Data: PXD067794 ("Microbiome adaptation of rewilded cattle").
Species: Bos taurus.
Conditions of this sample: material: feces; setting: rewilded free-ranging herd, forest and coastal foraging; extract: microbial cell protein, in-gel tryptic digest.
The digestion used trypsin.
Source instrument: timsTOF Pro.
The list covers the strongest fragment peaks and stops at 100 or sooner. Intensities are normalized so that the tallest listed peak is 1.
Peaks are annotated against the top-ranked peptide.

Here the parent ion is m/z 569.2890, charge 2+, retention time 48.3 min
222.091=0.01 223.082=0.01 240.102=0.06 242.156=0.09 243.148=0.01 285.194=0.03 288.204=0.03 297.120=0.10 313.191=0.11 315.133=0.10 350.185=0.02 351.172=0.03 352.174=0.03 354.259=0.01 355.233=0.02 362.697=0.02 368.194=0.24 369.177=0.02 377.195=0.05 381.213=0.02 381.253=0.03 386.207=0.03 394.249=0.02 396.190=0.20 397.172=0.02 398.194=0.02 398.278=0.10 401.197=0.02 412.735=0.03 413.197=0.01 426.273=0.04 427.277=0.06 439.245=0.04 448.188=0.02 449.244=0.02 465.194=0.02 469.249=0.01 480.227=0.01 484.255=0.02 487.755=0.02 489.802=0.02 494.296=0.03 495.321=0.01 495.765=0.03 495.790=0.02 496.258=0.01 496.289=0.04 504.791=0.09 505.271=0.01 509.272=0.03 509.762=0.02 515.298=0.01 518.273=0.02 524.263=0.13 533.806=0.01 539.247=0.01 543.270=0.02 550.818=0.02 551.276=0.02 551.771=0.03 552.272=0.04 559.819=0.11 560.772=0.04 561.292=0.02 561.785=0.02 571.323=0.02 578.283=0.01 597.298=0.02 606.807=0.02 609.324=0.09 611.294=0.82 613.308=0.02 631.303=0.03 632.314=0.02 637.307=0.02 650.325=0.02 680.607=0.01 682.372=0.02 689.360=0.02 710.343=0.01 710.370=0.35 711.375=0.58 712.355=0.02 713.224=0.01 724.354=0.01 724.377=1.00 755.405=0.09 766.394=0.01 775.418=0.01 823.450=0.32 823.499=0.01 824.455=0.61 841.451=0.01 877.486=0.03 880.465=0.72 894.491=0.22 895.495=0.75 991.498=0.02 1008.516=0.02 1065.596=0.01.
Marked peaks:
mz,ion
377.195,y2 +W(ox)R
524.263,y3 +F
611.294,y4 +S
724.377,y5 +L
362.697,y5++
823.450,y6 +V
880.465,y7 +G
1008.516,y8 +Q
315.133,b3 +EQG
991.498,y8-NH3
495.765,y8-H2O++
496.258,y8-NH3++
240.102,b2-H2O
297.120,b3-H2O
396.190,b4-H2O
397.172,b4-NH3
509.272,b5-H2O
597.298,b6-NH3
560.772,prec-NH3++
Peptide matches:
1) EQGVLSFW(ox)R, 0.75